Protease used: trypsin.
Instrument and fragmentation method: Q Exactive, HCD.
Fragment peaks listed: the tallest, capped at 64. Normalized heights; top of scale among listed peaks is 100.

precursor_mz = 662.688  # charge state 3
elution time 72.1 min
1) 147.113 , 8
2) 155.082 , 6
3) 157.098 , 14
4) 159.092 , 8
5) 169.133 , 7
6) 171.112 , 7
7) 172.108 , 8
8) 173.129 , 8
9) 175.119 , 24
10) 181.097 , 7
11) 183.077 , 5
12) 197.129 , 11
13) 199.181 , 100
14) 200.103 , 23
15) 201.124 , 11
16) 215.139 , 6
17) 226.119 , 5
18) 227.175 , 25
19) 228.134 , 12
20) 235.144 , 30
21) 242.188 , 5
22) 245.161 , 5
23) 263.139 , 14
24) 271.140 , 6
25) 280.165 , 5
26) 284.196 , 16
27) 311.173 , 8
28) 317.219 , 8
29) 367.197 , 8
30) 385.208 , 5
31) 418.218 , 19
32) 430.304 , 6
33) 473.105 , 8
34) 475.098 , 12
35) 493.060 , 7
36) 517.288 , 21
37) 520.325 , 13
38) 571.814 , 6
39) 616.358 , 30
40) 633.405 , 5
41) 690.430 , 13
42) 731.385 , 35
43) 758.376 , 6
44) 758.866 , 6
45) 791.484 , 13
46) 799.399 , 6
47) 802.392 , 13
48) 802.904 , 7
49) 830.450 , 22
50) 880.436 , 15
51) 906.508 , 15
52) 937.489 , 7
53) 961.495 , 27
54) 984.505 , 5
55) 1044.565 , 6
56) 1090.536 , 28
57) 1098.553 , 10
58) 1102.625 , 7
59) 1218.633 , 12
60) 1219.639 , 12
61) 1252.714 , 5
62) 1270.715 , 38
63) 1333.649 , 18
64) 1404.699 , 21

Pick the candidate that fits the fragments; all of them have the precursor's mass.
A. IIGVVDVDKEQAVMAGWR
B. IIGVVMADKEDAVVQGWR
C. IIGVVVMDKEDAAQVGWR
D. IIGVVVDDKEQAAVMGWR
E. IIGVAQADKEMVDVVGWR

Option E: IIGVAQADKEMVDVVGWR.

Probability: 99%
Peak assignments: 175.119 [y1], 418.218 [y3], 517.288 [y4], 616.358 [y5], 731.385 [y6], 830.450 [y7], 961.495 [y8], 1090.536 [y9], 1218.633 [y10], 1333.649 [y11], 1404.699 [y12], 802.392 [y14 2+], 880.436 [y16 2+], 227.175 [b2], 284.196 [b3], 758.376 [y13-NH3 2+], 199.181 [a2], 157.098 [internal GV], 171.112 [internal IG], 172.108 [internal AQ-CO], 200.103 [internal AQ], 228.134 [internal GVA], 271.140 [internal AQA], 159.092 [imm(W)], 1219.639 [y10 13C]